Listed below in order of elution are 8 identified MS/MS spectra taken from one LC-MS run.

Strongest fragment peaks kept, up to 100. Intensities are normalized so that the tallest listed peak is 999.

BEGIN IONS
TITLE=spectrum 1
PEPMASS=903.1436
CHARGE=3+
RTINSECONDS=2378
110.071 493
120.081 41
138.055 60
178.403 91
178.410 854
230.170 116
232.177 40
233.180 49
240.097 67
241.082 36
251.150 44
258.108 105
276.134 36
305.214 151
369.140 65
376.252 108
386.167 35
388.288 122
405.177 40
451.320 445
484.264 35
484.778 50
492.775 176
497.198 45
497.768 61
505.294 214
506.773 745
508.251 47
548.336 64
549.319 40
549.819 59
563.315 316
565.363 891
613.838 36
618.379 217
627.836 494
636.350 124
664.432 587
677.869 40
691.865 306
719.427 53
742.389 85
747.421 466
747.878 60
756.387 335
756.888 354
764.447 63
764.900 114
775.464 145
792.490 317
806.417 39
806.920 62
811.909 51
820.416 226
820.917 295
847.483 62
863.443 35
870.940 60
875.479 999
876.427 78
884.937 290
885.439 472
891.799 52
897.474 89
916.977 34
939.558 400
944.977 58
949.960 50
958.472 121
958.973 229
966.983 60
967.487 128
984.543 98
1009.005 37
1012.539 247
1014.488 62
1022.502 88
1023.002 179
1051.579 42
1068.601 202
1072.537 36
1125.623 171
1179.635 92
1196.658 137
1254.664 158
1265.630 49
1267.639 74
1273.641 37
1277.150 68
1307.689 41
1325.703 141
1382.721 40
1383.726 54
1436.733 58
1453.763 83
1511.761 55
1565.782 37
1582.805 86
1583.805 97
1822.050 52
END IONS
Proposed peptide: [TMTpro]-AELEQHLEQEQEFQVNK[TMTpro]
Probability correct: 0.99
Competing matches: none found
Mass error: -0.8 ppm | Cleavages seen: 16 of 16 | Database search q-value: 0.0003
Identified fragments: y1 (451.32); y2 (565.36); y3 (664.43); y4 (792.49); y5 (939.56); y6 (1068.60); y7 (1196.66); y8 (1325.70); y9 (1453.76); y10 (1582.81); y12^2 (916.98); b1 (376.25); b2 (505.29); b3 (618.38); b4 (747.42); b5 (875.48); b6 (1012.54); b6^2 (506.77); b7 (1125.62); b7^2 (563.32); b8 (1254.66); b8^2 (627.84); b9 (1382.72); b9^2 (691.87); b10 (1511.76); b10^2 (756.39); b11^2 (820.42); b12^2 (884.94); b13^2 (958.47); b14^2 (1022.50); y2-17 (548.34); y4-17 (775.46); y6-17 (1051.58); y7-17 (1179.64); y8-18 (1307.69); y9-17 (1436.73); y10-17 (1565.78); b6-18^2 (497.77); b10-17^2 (747.88); b11-17^2 (811.91); b12-17^2 (876.43); b13-17^2 (949.96); a4 (719.43); a5 (847.48); a6 (984.54); p-17^3 (897.47); int(EQ-18) (240.10); int(HL) (251.15); int(EQ) (258.11); int(FQ) (276.13); int(QEQ) (386.17); int(QEF) (405.18); int(LEQH) (508.25); immonium H (110.07); immonium F (120.08); intact tag (305.21); b10^2 isotope (756.89); b11^2 isotope (820.92); b12^2 isotope (885.44); b13^2 isotope (958.97); b14^2 isotope (1023.00); b9 isotope (1383.73); y10 isotope (1583.81)

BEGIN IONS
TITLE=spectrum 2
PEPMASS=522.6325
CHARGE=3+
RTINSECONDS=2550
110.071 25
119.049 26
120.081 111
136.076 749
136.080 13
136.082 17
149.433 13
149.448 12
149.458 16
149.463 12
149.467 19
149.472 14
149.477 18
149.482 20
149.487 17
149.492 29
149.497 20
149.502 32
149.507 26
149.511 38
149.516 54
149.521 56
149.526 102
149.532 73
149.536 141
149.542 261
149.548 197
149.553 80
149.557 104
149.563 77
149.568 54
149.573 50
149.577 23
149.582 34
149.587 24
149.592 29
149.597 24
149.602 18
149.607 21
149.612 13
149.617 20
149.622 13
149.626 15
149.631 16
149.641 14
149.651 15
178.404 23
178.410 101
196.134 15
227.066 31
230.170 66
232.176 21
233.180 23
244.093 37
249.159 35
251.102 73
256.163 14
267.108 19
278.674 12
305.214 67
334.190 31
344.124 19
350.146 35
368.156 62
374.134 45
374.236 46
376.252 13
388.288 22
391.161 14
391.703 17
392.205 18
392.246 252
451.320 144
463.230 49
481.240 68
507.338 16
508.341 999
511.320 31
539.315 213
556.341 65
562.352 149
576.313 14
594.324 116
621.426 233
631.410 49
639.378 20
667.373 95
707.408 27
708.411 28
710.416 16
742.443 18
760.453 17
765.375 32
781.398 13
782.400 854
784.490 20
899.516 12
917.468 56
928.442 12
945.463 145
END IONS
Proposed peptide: [TMTpro]-SFQDYLGK[TMTpro]
Probability correct: 0.99
Competing matches: none found
Mass error: +0.7 ppm | Cleavages seen: 7 of 7 | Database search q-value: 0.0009
Identified fragments: y1 (451.32); y2 (508.34); y3 (621.43); y4 (784.49); y5 (899.52); b1 (392.25); b2 (539.32); b3 (667.37); b4 (782.40); b5 (945.46); b4-17 (765.38); b5-17 (928.44); a2 (511.32); a3 (639.38); a5 (917.47); int(QD) (244.09); int(FQD) (391.16); immonium F (120.08); immonium Y (136.08); intact tag (305.21)

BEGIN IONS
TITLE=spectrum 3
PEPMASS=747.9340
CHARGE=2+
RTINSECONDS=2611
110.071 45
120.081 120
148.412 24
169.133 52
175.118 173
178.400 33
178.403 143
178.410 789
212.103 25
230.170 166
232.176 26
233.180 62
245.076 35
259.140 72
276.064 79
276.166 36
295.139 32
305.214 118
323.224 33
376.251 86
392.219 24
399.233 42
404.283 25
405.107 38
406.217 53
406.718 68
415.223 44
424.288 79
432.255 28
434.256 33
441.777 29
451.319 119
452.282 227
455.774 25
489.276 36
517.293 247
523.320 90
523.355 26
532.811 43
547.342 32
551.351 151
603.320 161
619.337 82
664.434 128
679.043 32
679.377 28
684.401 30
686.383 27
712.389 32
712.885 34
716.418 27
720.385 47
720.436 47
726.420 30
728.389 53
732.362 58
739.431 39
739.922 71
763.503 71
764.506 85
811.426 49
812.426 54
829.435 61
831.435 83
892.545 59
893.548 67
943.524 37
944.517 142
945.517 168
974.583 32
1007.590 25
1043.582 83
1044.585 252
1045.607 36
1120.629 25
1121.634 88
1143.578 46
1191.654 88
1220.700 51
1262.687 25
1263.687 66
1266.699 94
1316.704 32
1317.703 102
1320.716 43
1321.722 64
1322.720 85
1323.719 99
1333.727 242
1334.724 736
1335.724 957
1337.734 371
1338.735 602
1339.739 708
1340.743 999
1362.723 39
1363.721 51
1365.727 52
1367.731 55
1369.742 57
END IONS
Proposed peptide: [TMTpro]-FVLVENGGVTR
Probability correct: 0.99
Competing matches: none found
Mass error: +0.5 ppm | Cleavages seen: 10 of 10 | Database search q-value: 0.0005
Identified fragments: y1 (175.12); y2 (276.17); y4 (432.26); y5 (489.28); y6 (603.32); y7 (732.36); y8 (831.44); y9 (944.52); y10 (1043.58); b1 (452.28); b2 (551.35); b3 (664.43); b4 (763.50); b5 (892.55); b8 (1120.63); y2-17 (259.14); b7-18 (1045.61); a1 (424.29); a2 (523.36); immonium F (120.08); intact tag (305.21); b5 isotope (893.55); y9 isotope (945.52)

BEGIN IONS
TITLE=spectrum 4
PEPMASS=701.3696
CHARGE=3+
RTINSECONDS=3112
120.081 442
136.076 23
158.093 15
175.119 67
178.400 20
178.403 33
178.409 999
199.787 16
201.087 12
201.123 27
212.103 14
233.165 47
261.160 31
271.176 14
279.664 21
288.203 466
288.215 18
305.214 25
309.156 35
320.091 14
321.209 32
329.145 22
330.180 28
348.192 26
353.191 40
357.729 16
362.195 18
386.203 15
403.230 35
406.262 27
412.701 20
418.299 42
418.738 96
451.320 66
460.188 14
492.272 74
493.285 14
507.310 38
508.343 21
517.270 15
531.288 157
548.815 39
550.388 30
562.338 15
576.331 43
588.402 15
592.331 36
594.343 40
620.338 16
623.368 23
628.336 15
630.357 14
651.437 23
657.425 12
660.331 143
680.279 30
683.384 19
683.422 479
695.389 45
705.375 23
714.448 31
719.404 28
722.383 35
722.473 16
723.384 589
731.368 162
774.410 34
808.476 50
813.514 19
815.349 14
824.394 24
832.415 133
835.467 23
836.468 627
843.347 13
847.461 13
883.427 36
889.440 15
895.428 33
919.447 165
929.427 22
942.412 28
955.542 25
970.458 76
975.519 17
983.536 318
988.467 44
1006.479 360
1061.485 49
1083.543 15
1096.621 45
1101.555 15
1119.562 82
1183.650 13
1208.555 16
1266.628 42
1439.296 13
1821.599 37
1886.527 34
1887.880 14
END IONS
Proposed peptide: [TMTpro]-TTSEIFLSSTAEGADLR
Probability correct: 0.99
Competing matches: none found
Mass error: +0.3 ppm | Cleavages seen: 15 of 16 | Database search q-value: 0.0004
Identified fragments: y1 (175.12); y2 (288.20); y3 (403.23); y5 (531.29); y6 (660.33); y7 (731.37); y8 (832.42); y9 (919.45); y10 (1006.48); y11 (1119.56); y12 (1266.63); b1 (406.26); b2 (507.31); b3 (594.34); b4 (723.38); b5 (836.47); b6 (983.54); b7 (1096.62); b8 (1183.65); y1-17 (158.09); y2-17 (271.18); y3-17 (386.20); y10-18 (988.47); y11-18 (1101.56); b3-18 (576.33); b4-18 (705.38); a4 (695.39); a5 (808.48); a6 (955.54); int(AE) (201.09); int(LS) (201.12); int(IF-28) (233.17); int(IF) (261.16); int(AEGA) (329.15); int(FLS-18) (330.18); int(FLS) (348.19); immonium F (120.08); intact tag (305.21)

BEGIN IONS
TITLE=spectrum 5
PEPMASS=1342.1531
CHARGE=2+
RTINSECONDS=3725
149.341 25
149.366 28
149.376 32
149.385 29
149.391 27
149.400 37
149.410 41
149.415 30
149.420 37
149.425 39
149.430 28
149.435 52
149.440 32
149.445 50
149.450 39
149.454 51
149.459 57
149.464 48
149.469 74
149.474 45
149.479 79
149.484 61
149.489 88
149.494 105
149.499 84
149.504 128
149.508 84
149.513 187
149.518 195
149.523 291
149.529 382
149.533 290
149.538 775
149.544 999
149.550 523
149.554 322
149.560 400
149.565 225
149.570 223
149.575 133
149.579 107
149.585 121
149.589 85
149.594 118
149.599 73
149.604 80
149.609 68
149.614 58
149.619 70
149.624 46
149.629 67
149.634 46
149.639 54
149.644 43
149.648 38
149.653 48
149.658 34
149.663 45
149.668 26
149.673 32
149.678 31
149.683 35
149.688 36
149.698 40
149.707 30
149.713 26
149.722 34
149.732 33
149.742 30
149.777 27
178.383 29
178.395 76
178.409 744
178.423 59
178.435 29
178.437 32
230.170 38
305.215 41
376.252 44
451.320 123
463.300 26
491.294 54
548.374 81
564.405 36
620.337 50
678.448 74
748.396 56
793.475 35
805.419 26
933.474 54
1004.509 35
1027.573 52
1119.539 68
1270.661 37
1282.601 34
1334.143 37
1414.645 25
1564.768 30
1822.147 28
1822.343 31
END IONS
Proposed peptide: [TMTpro]-WEQGQADYMGADSFDNIK[TMTpro]
Probability correct: 0.90
Competing matches: none found
Mass error: +1.3 ppm | Cleavages seen: 14 of 17 | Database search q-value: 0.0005
Identified fragments: y1 (451.32); y2 (564.41); y3 (678.45); y4 (793.48); y6 (1027.57); y9 (1270.66); y11 (1564.77); b1 (491.29); b2 (620.34); b3 (748.40); b4 (805.42); b5 (933.47); b6 (1004.51); b7 (1119.54); b8 (1282.60); a1 (463.30); intact tag (305.22)

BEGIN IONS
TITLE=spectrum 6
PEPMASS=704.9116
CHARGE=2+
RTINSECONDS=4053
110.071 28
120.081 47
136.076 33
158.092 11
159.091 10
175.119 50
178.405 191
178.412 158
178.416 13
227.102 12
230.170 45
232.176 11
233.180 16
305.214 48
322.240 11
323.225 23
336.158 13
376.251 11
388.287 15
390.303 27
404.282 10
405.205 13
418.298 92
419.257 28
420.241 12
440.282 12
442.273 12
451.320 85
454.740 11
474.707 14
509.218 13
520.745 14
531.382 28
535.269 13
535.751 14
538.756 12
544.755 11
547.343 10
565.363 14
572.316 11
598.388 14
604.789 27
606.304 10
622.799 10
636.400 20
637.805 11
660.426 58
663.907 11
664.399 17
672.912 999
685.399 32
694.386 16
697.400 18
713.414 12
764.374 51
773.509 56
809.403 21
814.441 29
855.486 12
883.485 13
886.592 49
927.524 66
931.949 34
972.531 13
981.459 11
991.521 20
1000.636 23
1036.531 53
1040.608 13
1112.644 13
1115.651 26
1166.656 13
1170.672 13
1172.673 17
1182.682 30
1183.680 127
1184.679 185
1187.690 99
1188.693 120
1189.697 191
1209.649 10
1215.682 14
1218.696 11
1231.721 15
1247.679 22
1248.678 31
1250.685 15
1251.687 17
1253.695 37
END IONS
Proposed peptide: [TMTpro]-LIEILNSM[Oxidation]R
Probability correct: 0.90
Competing matches: none found
Mass error: +0.4 ppm | Cleavages seen: 7 of 8 | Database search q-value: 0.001
Identified fragments: y1 (175.12); y8 (991.52); b1 (418.30); b2 (531.38); b3 (660.43); b4 (773.51); b5 (886.59); b6 (1000.64); y1-17 (158.09); y5-64 (572.32); y6-64 (685.40); y7-64 (814.44); y8-64 (927.52); a1 (390.30); p-64^2 (672.91); intact tag (305.21)

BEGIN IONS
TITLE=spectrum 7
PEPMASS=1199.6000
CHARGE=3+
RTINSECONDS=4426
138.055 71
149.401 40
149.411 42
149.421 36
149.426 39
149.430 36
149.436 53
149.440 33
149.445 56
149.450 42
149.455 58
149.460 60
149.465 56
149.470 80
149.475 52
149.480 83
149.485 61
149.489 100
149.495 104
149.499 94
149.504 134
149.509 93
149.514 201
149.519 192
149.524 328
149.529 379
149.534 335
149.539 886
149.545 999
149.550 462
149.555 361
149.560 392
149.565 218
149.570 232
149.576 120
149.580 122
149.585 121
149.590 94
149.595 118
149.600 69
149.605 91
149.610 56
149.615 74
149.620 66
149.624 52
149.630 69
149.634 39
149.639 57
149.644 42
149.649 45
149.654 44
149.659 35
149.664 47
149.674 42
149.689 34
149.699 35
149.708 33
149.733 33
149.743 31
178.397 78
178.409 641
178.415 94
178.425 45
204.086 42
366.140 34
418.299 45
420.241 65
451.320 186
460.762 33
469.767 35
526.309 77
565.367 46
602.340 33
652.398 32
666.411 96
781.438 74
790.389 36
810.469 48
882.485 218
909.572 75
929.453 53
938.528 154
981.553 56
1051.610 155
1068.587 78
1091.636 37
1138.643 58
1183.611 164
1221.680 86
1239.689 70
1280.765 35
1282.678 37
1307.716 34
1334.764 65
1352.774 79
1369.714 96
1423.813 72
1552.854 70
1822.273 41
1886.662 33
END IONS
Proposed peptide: [TMTpro]-LFSGTQISTIAESEDSQESVDSVTDSQK[TMTpro]
Probability correct: 0.99
Competing matches: none found
Mass error: -2.6 ppm | Cleavages seen: 20 of 27 | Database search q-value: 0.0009
Identified fragments: y1 (451.32); y3 (666.41); y4 (781.44); y5 (882.49); y6 (981.55); y7 (1068.59); y8 (1183.61); y9 (1282.68); y10 (1369.71); b1 (418.30); b2 (565.37); b3 (652.40); b5 (810.47); b6 (938.53); b7 (1051.61); b8 (1138.64); b9 (1239.69); b10 (1352.77); b11 (1423.81); b12 (1552.85); b9-18 (1221.68); b10-18 (1334.76)

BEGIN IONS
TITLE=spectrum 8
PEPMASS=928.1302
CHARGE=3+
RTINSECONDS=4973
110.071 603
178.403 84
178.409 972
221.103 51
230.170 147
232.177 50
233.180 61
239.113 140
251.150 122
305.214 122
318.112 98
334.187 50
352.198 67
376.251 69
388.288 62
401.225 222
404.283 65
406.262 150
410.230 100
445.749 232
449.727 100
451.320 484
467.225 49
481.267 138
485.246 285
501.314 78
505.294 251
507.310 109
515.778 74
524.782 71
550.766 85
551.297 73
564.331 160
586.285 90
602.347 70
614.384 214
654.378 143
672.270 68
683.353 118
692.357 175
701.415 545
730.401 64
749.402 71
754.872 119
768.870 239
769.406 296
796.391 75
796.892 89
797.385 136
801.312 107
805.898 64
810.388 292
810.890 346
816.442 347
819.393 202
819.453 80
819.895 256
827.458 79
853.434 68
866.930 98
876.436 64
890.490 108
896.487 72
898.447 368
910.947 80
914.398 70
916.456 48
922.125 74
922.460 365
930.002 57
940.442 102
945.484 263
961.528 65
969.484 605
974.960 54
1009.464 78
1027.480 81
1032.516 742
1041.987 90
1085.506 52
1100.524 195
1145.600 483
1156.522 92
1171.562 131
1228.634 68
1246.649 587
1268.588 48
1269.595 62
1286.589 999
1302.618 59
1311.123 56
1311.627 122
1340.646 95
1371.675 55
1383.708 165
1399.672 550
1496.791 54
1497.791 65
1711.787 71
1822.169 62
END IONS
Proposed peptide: [TMTpro]-TTFDEAMADLHTLSEDSYK[TMTpro]
Probability correct: 0.99
Competing matches: none found
Mass error: +0.8 ppm | Cleavages seen: 18 of 18 | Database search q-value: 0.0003
Identified fragments: y1 (451.32); y2 (614.38); y3 (701.42); y4 (816.44); y5 (945.48); y6 (1032.52); y7 (1145.60); y8 (1246.65); y9 (1383.71); y9^2 (692.36); y10 (1496.79); b1 (406.26); b2 (507.31); b3 (654.38); b4 (769.41); b5 (898.45); b6 (969.48); b7 (1100.52); b8 (1171.56); b9 (1286.59); b10 (1399.67); b11^2 (768.87); b12^2 (819.39); y8-18 (1228.63); y9-18^2 (683.35); b9-18 (1268.59); b12-18^2 (810.39); b13-18^2 (866.93); b15-18^2 (974.96); a10 (1371.68); p-18^3 (922.13); p-17^3 (922.46); int(HT-18) (221.10); int(HT) (239.11); int(LH) (251.15); int(MAD) (318.11); int(LHT-18) (334.19); int(LHT) (352.20); int(DLHT) (467.23); immonium H (110.07); intact tag (305.21); b12-18^2 isotope (810.89); b12^2 isotope (819.90); b9-18 isotope (1269.60); y10 isotope (1497.79)

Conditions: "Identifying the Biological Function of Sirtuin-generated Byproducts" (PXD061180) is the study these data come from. The sample is from Homo sapiens. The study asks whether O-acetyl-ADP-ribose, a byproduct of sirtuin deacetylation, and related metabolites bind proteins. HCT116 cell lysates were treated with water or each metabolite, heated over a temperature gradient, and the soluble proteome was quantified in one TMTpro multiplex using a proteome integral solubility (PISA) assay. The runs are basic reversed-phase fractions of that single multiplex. Conditions of this sample: strain: HCT116; material: cell lysate; extract: soluble fraction after 48-58 °C heat gradient; multiplexed treatments: water control, O-acetyl-ADP-ribose, ADP-ribose, nicotinamide, NAD, AMP (1 mM each). Digestion enzyme: trypsin. Mass spectrometer Orbitrap Fusion Lumos, fragmentation HCD.